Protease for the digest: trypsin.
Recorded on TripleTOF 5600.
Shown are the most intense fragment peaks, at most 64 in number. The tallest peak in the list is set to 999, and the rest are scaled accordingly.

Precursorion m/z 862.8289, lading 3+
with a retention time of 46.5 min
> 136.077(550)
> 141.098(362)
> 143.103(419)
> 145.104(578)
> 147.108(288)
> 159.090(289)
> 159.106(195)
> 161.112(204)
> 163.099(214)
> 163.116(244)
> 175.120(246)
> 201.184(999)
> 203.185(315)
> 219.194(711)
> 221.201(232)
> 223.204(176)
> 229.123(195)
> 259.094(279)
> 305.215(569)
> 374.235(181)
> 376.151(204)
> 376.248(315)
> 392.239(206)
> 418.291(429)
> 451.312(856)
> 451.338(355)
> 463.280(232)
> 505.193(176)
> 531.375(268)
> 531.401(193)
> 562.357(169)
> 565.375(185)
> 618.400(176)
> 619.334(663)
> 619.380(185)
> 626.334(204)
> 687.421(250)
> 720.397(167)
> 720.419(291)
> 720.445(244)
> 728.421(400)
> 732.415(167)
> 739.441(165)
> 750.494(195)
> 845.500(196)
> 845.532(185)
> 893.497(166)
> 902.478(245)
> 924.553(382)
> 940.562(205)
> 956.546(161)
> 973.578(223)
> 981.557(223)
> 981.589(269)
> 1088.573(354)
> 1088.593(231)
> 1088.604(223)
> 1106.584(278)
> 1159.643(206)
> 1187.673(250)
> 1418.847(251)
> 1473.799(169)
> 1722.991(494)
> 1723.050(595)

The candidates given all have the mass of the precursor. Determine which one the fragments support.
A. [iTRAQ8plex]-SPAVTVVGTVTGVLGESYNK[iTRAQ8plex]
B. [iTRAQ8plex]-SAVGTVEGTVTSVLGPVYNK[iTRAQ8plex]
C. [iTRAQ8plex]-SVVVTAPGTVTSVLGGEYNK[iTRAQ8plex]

Selected: B, [iTRAQ8plex]-SAVGTVEGTVTSVLGPVYNK[iTRAQ8plex]. Tally of matched b and y ions: 3 for A, 10 for B and 3 for C.

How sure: near certain, 99%
Peaks accounted for: 136.08 = imm. Y | 392.24 = b1 | 451.31 = y1 | 463.28 = b2 | 562.36 = b3 | 619.38 = b4 | 720.42 = b5 | 728.42 = y3 | 732.42 = y11-NH3^2 | 924.55 = y5 | 981.56 = y6 | 1088.59 = b9-H2O | 1106.58 = b9 | 1187.67 = b10-H2O